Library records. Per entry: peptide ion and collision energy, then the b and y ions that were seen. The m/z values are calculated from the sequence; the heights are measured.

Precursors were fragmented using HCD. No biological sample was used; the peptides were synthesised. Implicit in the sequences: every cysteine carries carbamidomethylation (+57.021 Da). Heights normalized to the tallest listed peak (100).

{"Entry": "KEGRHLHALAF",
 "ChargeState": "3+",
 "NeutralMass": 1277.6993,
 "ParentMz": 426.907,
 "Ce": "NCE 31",
 "moz": [465.257, 166.086, 429.738, 521.799, 237.123, 557.317, 721.410, 361.209, 608.326, 929.506, 858.469, 258.145],
 "intensity": [100, 87, 48, 34, 23, 15, 6, 3, 3, 2, 1, 1],
 "annotation": ["b8 2+", "y1", "b7 2+", "b9 2+", "y2", "b10 2+", "b6", "b6 2+", "b5", "b8", "b7", "b2"]}

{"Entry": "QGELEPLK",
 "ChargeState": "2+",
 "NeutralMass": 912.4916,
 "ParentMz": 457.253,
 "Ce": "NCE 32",
 "moz": [357.250, 147.113, 486.292, 728.419, 599.376, 260.197, 785.440, 364.713],
 "intensity": [100, 89, 29, 25, 22, 17, 15, 10],
 "annotation": ["y3", "y1", "y4", "y6", "y5", "y2", "y7", "y6 2+"]}

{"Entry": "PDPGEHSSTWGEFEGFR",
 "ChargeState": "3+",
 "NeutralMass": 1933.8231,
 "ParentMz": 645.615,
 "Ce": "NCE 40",
 "moz": [175.119, 213.087, 841.384, 379.209, 655.320, 1302.575, 1027.463, 784.362, 1128.511, 508.251, 1215.543, 861.879, 322.187, 317.135],
 "intensity": [100, 70, 69, 58, 45, 29, 25, 16, 16, 15, 14, 12, 8, 7],
 "annotation": ["y1", "b2", "y7", "y3", "y5", "y11", "y8", "y6", "y9", "y4", "y10", "y15 2+", "y2", "b6 2+"]}

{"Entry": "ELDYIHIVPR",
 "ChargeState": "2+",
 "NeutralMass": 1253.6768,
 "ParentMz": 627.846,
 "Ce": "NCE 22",
 "moz": [621.383, 371.240, 272.172, 449.269, 506.782, 884.451, 983.520, 484.324, 1012.557, 521.224, 734.467, 563.324, 771.367, 311.195, 634.308, 358.161, 897.531, 243.134],
 "intensity": [100, 53, 46, 39, 37, 37, 35, 34, 30, 25, 24, 23, 22, 22, 21, 19, 10, 8],
 "annotation": ["y5", "y3", "y2", "y7 2+", "y8 2+", "b7", "b8", "y4", "y8", "b4", "y6", "y9 2+", "b6", "y5 2+", "b5", "b3", "y7", "b2"]}

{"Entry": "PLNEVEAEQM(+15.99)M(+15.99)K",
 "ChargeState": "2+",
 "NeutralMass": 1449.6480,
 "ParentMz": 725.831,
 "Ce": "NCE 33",
 "moz": [454.230, 325.187, 211.144, 898.365, 997.433, 769.322, 1240.518, 553.298, 147.113, 569.242, 698.285, 294.148, 1126.475, 682.341, 441.184, 1010.479],
 "intensity": [100, 82, 78, 71, 46, 36, 35, 31, 30, 28, 26, 22, 21, 20, 20, 12],
 "annotation": ["b4", "b3", "b2", "y7", "y8", "y6", "y10", "b5", "y1", "y4", "y5", "y2", "y9", "b6", "y3", "b9"]}

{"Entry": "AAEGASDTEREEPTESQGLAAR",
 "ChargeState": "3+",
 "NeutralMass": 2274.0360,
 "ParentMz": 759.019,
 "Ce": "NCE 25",
 "moz": [938.438, 1002.467, 515.270, 1066.988, 973.956, 143.081, 400.183, 894.922, 1029.532, 1246.518, 702.389, 487.299, 272.124, 831.432, 837.408, 615.357, 329.146, 786.884, 175.119, 246.156],
 "intensity": [100, 83, 37, 28, 26, 25, 22, 22, 16, 14, 12, 12, 12, 12, 10, 8, 7, 7, 6, 4],
 "annotation": ["y17 2+", "y19 2+", "y10 2+", "y20 2+", "y18 2+", "b2", "b5", "y16 2+", "y10", "b12", "y7", "y5", "b3", "y8", "y15 2+", "y6", "b4", "y14 2+", "y1", "y2"]}

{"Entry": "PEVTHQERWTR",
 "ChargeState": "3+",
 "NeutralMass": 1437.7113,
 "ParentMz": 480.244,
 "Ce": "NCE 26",
 "moz": [606.815, 671.337, 557.281, 227.103, 506.757, 175.119, 326.171, 438.228, 564.278, 618.347, 632.807, 309.677, 374.198],
 "intensity": [100, 83, 34, 24, 12, 5, 5, 4, 3, 2, 1, 1, 1],
 "annotation": ["y9 2+", "y10 2+", "y8 2+", "b2", "y7 2+", "y1", "b3", "y6 2+", "b5", "y4", "b10 2+", "y4 2+", "y5 2+"]}